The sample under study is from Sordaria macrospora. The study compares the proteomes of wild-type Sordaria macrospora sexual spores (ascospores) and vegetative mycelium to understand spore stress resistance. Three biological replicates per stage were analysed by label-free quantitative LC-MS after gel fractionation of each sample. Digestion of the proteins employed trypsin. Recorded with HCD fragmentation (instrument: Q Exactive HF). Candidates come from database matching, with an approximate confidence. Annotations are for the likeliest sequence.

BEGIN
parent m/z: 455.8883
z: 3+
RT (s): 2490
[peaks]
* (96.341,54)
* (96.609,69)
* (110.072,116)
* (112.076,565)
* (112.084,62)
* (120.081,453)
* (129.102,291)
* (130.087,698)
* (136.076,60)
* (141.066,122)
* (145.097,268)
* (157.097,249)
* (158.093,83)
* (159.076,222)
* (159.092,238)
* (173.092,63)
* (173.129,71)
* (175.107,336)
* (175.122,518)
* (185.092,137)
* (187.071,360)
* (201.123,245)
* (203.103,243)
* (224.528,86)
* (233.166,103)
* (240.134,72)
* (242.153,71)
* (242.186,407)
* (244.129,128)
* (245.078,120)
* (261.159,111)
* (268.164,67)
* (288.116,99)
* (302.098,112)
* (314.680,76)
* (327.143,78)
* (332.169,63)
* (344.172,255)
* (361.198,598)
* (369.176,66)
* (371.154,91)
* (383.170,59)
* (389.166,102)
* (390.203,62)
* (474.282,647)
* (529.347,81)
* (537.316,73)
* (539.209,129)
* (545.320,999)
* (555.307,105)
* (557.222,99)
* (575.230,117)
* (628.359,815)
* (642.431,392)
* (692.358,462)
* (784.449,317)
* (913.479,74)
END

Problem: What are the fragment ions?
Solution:
158.093  y1-NH3
159.092  imm(W)
175.107  a2
185.092  b2-H2O
203.103  b2
288.116  TAD internal
302.098  DEG internal
344.172  y2-NH3
361.198  y2
371.154  b4-H2O
389.166  b4
474.282  y3
545.320  y4
557.222  b6-H2O
575.230  b6
628.359  y5-CH4SO
692.358  y5
784.449  y7-CH4SO

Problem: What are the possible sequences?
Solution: TTADEGVM(+15.99)ALWR (0.99)

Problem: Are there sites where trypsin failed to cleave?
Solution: No, none.

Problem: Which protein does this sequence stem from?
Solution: ADP/ATP translocase (SMACR_08176, A0A8S8ZKH8), residues 67 to 78.

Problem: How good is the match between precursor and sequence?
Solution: Using the theoretical m/z of 455.8871, one obtains an error of +2.6 ppm.

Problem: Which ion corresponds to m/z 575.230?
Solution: The peak at m/z 575.230 belongs to b6, i.e. the first 6 residues (TTADEG), charge 1+.